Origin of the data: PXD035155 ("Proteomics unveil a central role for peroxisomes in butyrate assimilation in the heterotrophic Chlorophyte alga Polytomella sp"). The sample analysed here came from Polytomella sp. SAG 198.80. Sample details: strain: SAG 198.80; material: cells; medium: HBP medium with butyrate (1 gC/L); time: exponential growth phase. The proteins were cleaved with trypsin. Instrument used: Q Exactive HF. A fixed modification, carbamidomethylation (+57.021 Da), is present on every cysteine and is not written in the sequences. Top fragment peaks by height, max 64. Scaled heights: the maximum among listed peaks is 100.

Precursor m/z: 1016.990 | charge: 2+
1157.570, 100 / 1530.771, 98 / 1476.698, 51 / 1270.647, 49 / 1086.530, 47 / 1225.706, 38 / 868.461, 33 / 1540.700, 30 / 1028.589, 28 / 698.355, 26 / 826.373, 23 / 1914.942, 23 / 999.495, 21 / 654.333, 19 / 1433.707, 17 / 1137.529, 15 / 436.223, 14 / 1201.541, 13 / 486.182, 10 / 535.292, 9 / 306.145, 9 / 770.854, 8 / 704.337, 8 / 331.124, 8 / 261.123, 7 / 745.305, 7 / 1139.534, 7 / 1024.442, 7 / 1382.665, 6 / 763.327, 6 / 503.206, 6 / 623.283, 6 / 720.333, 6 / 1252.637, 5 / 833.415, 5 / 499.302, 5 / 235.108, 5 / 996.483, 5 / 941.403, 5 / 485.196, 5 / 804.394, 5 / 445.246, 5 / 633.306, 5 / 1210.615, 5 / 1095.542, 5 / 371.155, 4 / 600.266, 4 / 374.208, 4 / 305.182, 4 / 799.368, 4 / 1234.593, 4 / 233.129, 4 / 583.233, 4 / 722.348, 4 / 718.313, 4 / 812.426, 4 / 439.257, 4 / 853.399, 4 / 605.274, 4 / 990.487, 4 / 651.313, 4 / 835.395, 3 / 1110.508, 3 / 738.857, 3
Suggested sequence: TASENPYIASMGIYVMSAK
Conf.: high
Next best: none
PTMs: none | Formula: C89H141N21O29S2 | Calculated monoisotopic mass: 2031.9645 Da | Share of listed intensity explained: 55% | Bonds covered: 11 of 18 | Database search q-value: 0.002
Fragment annotation:
- 233.129: internal-PY-CO
- 261.123: internal-PY
- 305.182: y3
- 331.124: internal-SEN
- 371.155: b4-H2O
- 374.208: internal-PYI
- 436.223: y4
- 445.246: internal-PYIA
- 485.196: b5-H2O
- 486.182: b5-NH3
- 503.206: b5
- 535.292: y5
- 583.233: b6-NH3
- 600.266: b6
- 698.355: y6
- 763.327: b7
- 868.461: y8
- 999.495: y9
- 1086.530: y10
- 1157.570: y11
- 1252.637: y12-H2O
- 1270.647: y12
- 1433.707: y13
- 1530.771: y14